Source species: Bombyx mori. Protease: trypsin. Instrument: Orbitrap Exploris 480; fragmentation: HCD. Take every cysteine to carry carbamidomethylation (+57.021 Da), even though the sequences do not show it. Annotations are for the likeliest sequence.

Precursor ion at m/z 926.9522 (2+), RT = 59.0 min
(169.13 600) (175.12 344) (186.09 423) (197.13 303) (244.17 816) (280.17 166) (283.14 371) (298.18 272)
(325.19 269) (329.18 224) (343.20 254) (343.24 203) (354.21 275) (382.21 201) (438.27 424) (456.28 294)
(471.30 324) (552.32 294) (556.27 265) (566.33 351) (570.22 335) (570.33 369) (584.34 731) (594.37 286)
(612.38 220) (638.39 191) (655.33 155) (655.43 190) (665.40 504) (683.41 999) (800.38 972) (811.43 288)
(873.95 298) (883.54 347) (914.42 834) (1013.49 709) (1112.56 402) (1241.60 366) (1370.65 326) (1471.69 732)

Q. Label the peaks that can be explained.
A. {"y2 +PK": 244.17, "y7": 800.38, "y8 +N": 914.42, "y9 +V": 1013.49, "y10 +V": 1112.56, "y11 +E": 1241.60, "y12 +E": 1370.65, "y13 +T": 1471.69, "b2 +AN": 186.09, "b3 +P": 283.14, "b4 +V": 382.21, "y3-H2O": 354.21, "internal-PVT-H2O": 280.17, "internal-PVT": 298.18, "internal-PVTEE": 556.27, "internal-PVTEEV": 655.33}

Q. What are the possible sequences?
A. ANPVTEEVVNPSEDQPK
P(correct): 99%

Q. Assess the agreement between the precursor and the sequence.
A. Expected m/z 926.9498; deviation +2.6 ppm.

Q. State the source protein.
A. NADH dehydrogenase [ubiquinone] iron-sulfur protein 3, mitochondrial (101738954, A0A8R2ARW8), residues 248 to 264.

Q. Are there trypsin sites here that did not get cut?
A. Zero missed sites.

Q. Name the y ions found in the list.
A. y2, y7, y8, y9, y10, y11, y12 and y13.